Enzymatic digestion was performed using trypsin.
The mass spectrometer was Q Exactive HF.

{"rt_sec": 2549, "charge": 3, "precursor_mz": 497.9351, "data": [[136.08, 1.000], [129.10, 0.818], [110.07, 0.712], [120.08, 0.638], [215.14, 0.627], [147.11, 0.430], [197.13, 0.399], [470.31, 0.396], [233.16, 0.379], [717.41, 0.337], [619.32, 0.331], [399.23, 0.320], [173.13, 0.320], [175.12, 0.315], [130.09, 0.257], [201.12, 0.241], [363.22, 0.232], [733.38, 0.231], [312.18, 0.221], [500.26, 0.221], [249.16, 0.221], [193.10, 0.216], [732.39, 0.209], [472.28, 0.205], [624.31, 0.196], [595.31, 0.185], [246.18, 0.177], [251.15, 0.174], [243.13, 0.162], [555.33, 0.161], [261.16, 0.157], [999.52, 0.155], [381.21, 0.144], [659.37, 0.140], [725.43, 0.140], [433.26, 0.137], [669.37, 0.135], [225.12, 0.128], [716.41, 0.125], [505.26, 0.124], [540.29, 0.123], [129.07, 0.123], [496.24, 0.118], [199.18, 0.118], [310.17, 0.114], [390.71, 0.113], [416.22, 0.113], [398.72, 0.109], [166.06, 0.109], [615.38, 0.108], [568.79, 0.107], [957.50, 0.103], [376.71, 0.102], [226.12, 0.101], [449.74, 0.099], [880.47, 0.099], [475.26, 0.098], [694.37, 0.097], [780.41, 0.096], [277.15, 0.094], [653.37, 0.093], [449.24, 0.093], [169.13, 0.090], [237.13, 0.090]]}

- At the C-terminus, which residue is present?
  It is lysine (K).

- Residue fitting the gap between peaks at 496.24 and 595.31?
  gap=99.07; residue=valine (V); residue mass=99.07

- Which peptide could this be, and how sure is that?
  ELIHPAHVVDFSK (99%)

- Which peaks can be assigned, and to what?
  immonium H 110.07, immonium F 120.08, y1-H2O 129.10, y1-NH3 130.09, y1 147.11, a2 215.14, b2-H2O 225.12, b2 243.13, y3 381.21, b7-H2O++ 390.71, y7++ 416.22, b4-H2O 475.26, y4 496.24, y9++ 500.26, y10++ 568.79, y5 595.31, y6 694.37, b7-H2O 780.41, y9 999.52